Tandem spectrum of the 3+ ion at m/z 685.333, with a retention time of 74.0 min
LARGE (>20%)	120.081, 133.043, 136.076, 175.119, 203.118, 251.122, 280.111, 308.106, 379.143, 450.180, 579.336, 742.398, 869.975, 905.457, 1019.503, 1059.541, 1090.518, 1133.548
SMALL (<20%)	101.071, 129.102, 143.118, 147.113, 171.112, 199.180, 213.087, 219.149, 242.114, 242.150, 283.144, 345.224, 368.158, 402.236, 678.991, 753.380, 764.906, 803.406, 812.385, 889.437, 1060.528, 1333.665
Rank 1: C[+57.0215]FAAVATSLNNYYPHAVR (confident, 99%)
Modified residues: carbamidomethylation on C1; Theoretical neutral mass: 2052.9840 Da; Intensity explained: 68%; Bonds covered: 12 of 17
Fragment matches:
  120.081 immonium F
  133.043 a_1
  136.076 immonium Y
  143.118 AV-CO internal
  171.112 AV internal
  175.119 y_1
  242.150 AAV internal
  280.111 a_2
  308.106 b_2
  345.224 y_3
  379.143 b_3
  450.180 b_4
  579.336 y_5
  742.398 y_6
  753.380 y_13++
  905.457 y_7
  1019.503 y_8
  1133.548 y_9
  1333.665 y_11

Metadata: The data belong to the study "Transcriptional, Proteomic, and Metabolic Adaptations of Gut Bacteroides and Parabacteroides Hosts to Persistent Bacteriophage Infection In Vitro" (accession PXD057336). Peptides were generated by digestion with trypsin. The instrument was Orbitrap Exploris 480, and the fragmentation method was HCD.